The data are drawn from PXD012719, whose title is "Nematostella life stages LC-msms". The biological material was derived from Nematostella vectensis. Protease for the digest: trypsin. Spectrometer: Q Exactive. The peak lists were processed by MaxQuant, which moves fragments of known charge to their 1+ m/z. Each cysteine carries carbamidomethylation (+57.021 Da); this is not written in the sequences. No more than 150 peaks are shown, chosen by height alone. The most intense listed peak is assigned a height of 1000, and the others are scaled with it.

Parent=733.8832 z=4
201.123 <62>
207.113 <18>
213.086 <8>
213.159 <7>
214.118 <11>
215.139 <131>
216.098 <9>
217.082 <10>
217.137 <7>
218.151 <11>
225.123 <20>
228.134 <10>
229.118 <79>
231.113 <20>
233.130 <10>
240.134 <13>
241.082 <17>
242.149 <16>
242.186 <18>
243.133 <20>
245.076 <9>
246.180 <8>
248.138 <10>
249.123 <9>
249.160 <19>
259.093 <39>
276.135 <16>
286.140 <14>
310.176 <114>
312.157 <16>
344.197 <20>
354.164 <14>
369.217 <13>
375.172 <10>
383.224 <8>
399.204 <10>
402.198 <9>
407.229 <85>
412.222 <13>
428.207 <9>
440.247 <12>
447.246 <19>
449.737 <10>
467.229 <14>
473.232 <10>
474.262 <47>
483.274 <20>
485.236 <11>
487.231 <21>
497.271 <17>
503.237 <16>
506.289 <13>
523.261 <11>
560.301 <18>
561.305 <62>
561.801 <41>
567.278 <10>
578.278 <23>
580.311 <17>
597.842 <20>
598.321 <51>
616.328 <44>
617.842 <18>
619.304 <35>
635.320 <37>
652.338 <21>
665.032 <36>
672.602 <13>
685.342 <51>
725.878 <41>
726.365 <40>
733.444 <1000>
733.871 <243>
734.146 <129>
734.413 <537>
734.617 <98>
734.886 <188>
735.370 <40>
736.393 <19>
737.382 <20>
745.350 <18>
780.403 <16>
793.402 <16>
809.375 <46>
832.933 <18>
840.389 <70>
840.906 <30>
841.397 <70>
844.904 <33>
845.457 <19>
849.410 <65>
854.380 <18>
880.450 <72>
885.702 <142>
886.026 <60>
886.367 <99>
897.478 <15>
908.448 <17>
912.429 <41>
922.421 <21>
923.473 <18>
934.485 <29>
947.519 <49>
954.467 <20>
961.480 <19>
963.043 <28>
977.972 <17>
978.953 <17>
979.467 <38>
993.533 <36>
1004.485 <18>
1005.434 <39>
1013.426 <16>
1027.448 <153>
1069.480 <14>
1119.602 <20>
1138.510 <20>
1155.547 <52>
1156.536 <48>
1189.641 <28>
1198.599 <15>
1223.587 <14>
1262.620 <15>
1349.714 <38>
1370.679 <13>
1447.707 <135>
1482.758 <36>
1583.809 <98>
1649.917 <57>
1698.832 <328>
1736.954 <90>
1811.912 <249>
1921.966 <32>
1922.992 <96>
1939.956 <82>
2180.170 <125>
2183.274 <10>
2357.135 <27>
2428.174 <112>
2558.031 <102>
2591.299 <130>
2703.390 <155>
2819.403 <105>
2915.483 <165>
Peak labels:
m/z 310.176: y2
m/z 912.429: y7
m/z 1027.448: y8
m/z 1155.547: y9
m/z 578.278: y9++
m/z 685.342: y11++
m/z 1482.758: y12
m/z 1583.809: y13
m/z 1698.832: y14
m/z 1811.912: y15
m/z 1939.956: y16
m/z 2591.299: y22
m/z 2819.403: y24
m/z 229.118: b2
m/z 736.393: b6
m/z 412.222: b7++
m/z 880.450: b8
m/z 993.533: b9
m/z 497.271: b9++
m/z 561.305: b10++
m/z 617.842: b11++
m/z 1349.714: b12
m/z 725.878: b13++
m/z 832.933: b15++
m/z 1198.599: b21++
m/z 1262.620: b22++
m/z 1138.510: y9-NH3
m/z 840.906: y14-H2O++
m/z 841.397: y14-NH3++
m/z 1921.966: y16-H2O
m/z 961.480: y16-H2O++
m/z 1223.587: y21-NH3++
m/z 201.123: a2
m/z 215.139: internal TL
m/z 216.098: internal TN
m/z 217.082: internal DT
m/z 228.134: internal QV
m/z 242.149: internal LQ
m/z 242.186: internal IK
Best hit: LDIKEHSGLQLDTLTLKDTNCQVYK (confidence 99%)
Modifications: only the fixed ones
Monoisotopic mass: 2931.5012 Da
Mass error: +0.9 ppm
Bond coverage: 19 of 24
Protein match: ZP domain-containing protein (NEMVEDRAFT_v1g204835, A7S0C8)
Species: Nematostella vectensis
Precursor neutral mass: 2931.504 Da
Order not fixed by the main ion series: K4-H6, T19-C21, Y24-K25